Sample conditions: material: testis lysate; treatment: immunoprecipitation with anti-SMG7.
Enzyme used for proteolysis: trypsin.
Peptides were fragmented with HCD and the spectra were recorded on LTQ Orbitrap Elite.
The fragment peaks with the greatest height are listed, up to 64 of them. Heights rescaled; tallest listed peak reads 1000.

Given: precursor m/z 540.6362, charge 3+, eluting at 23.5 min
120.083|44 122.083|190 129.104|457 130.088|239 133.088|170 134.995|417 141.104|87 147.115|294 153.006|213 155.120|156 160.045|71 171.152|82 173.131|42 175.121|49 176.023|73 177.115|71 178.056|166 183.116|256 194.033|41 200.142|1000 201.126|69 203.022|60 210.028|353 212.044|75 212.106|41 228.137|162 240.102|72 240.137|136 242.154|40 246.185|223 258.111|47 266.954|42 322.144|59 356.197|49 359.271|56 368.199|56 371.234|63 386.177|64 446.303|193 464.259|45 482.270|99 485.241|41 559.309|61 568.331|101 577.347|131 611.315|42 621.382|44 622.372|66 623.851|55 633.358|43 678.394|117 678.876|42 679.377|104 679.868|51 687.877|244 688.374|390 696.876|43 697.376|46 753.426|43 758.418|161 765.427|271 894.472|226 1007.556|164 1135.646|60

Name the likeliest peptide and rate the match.
NLQEKLESTMSLVK (probable)

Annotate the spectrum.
[(129.10, "y1-H2O"), (130.09, "y1-NH3"), (147.12, "y1"), (173.13, "internal-SL-CO"), (183.12, "internal-SL-H2O"), (200.14, "a2"), (201.13, "internal-SL"), (228.14, "b2"), (240.10, "internal-QE-H2O"), (242.15, "internal-LQ"), (246.19, "y2"), (258.11, "internal-QE"), (356.20, "b3"), (359.27, "y3"), (371.23, "internal-EKL"), (446.30, "y4"), (485.24, "b4"), (568.33, "y10++"), (577.35, "y5"), (623.85, "y11-H2O++"), (678.39, "y6"), (687.88, "y12-H2O++"), (688.37, "y12-NH3++"), (753.43, "y13++"), (765.43, "y7"), (894.47, "y8"), (1007.56, "y9"), (1135.65, "y10")]

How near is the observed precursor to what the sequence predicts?
The deviation from the calculated m/z of 540.6273 is +16.5 ppm.